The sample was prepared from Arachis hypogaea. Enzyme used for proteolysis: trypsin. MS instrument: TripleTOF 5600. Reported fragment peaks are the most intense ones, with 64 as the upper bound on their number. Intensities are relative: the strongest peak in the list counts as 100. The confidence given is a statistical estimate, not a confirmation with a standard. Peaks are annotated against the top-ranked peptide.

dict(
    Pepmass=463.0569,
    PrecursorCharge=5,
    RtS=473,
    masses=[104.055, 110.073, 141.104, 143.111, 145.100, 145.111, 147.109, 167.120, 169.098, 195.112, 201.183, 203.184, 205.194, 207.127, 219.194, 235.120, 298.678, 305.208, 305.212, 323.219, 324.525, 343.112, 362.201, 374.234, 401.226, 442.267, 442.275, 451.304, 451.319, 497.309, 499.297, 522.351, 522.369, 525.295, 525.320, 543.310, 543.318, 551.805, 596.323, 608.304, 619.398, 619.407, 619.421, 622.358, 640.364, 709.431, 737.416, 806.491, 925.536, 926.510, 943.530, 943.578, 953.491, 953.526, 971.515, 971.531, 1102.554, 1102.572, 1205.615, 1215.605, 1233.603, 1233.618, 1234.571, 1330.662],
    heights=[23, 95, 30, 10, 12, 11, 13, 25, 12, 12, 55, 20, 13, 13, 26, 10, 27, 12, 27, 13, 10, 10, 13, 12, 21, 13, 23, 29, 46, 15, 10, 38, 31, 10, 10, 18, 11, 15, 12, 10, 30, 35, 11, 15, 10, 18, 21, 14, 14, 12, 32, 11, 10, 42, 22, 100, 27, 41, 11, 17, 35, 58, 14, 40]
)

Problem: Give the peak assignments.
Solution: b6 (971.531), immonium H (110.073), b8 (1233.618), y1 (451.319), b6-H2O (953.526), b7 (1102.572), b9 (1330.662), y2 (522.351), y3 (619.407), cleaved tag (305.212), immonium M (104.055), b1 (442.275), b4 (737.416), a4 (709.431), b8-H2O (1215.605), b3-H2O (622.358), internal PP (195.112), internal PA (169.098), y15-H2O^2+ (926.510), a8 (1205.615), b2 (543.318), internal PH (235.120), b8-H2O^2+ (608.304), b3 (640.364)

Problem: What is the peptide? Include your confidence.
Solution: [iTRAQ8plex]-HTPPPHMMPPPPAPAK[iTRAQ8plex] (very high, 99%)

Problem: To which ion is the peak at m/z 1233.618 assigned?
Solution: mz=1233.618; ion=b8; description=the first 8 residues (HTPPPHMM), charge 1+

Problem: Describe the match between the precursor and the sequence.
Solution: Expected m/z 463.0591; deviation -4.7 ppm.

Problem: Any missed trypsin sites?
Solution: Zero missed sites.